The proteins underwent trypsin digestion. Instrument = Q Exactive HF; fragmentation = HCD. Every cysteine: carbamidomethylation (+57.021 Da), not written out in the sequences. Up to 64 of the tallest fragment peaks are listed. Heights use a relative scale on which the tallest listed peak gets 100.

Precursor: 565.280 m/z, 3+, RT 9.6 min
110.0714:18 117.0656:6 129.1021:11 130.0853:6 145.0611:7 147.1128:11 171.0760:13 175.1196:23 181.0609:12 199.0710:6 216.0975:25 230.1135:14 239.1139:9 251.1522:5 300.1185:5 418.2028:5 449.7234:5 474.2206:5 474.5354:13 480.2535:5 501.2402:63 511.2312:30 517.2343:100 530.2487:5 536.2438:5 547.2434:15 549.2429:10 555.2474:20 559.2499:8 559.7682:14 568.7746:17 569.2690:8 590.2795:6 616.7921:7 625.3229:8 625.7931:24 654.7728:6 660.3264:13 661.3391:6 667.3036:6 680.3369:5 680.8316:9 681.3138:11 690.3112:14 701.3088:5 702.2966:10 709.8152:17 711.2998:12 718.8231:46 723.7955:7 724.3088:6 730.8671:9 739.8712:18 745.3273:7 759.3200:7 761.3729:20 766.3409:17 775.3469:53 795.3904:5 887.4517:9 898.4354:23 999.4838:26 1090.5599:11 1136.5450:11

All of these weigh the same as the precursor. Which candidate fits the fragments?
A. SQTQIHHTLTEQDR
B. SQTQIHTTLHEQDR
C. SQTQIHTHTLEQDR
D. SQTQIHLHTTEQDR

Answer: C
Matching b and y ions: 10 for A, 11 for B, 13 for C and 9 for D.

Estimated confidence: 99%
Annotated peaks: H immonium at 110.0714, y(1) at 175.1196, b(2)-NH3 at 199.0710, b(2) at 216.0975, b(3)-NH3 at 300.1185, y(3) at 418.2028, y(7)++ at 449.7234, internal-TQIH at 480.2535, y(4) at 547.2434, y(9)-H2O++ at 559.7682, y(9)++ at 568.7746, y(10)++ at 625.3229, y(5) at 660.3264, y(11)-H2O++ at 680.3369, y(11)-NH3++ at 680.8316, y(12)-H2O++ at 730.8671, y(12)++ at 739.8712, y(6) at 761.3729, y(13)-NH3++ at 795.3904, y(7) at 898.4354, y(8) at 999.4838, y(9) at 1136.5450